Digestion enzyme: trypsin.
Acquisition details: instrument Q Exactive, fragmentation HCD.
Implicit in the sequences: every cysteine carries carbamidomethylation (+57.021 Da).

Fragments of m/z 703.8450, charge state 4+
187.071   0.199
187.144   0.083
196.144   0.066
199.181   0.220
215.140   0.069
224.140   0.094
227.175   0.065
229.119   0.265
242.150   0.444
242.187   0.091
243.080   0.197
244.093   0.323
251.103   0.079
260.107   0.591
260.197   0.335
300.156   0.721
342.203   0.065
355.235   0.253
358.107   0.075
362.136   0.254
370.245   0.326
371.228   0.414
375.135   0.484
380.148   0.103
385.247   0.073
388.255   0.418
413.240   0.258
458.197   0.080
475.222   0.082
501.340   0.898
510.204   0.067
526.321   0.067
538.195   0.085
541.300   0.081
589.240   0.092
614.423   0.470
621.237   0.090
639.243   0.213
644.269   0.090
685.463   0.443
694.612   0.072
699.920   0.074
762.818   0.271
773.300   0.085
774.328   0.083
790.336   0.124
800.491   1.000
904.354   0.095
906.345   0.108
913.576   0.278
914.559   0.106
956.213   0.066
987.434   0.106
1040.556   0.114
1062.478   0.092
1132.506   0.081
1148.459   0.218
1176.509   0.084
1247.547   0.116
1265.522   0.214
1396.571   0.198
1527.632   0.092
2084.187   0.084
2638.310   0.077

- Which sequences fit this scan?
  1) MQDYTLEADEGRDMMLLDALIQLK, secure

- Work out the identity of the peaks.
  - 187.071: internal-AD
- 187.144: internal-TL-CO
- 199.181: internal-LL-CO
- 215.140: internal-TL
- 227.175: internal-LL
- 229.119: internal-LD
- 242.150: internal-IQ
- 242.187: y2-H2O
- 243.080: b2-NH3
- 244.093: internal-QD
- 260.107: b2
- 260.197: y2
- 300.156: internal-LDA
- 342.203: internal-LLD
- 355.235: internal-LIQ
- 358.107: b3-NH3
- 362.136: internal-DYT-H2O
- 370.245: y3-H2O
- 371.228: y3-NH3
- 375.135: b3
- 380.148: internal-DYT
- 388.255: y3
- 413.240: internal-LLDA
- 458.197: internal-DEGR
- 501.340: y4
- 510.204: a4
- 538.195: b4
- 614.423: y5
- 621.237: b5-H2O
- 639.243: b5
- 685.463: y6
- 762.818: b13++
- 800.491: y7
- 913.576: y8

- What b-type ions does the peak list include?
  b2, b3, b4, b5 and b13.

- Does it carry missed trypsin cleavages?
  The sequence shows 1: after R12.

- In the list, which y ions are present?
  y2, y3, y4, y5, y6, y7 and y8.

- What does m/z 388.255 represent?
  The annotation at m/z 388.255 is y3, which stands for the last 3 residues (QLK), charge 1+.